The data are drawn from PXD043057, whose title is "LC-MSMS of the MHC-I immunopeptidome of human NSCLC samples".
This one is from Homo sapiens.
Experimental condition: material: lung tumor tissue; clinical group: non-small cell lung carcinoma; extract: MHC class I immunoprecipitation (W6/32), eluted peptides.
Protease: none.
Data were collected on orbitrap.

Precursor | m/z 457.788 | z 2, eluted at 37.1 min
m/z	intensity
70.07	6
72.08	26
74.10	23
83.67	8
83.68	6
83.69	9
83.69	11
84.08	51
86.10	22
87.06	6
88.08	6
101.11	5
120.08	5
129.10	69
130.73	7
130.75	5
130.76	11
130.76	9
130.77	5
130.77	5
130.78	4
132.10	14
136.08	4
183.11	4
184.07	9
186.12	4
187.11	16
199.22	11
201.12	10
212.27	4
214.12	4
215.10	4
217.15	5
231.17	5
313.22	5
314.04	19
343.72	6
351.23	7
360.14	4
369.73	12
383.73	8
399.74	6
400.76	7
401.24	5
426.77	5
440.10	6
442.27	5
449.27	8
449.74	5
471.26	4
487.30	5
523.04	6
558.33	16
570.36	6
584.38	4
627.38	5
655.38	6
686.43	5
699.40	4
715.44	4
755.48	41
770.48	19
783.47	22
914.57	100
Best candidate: KAIEKNVL, very strong, 99%
Elemental formula: C41H75N11O12
Theoretical neutral mass: 913.5597 Da
Explained intensity: 44%
Bond coverage: 6 of 7
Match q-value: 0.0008
Protein: cAMP-dependent protein kinase type I-alpha regulatory subunit (PRKAR1A, P10644)
Taxon: Homo sapiens
Residues the ladder does not order: K1-A2
Assignments: 914.57 (prec); 84.08 (imm(K-NH3)); 755.48 (a7); 72.08 (imm(V)); 783.47 (b7); 86.10 (imm(L/I)); 132.10 (y1); 383.73 (b7-NH3++); 449.27 (prec-NH3++); 570.36 (b5); 87.06 (imm(N)); 231.17 (y2); 313.22 (b3); 101.11 (a1); 442.27 (b4); 183.11 (b2-NH3); 715.44 (y6)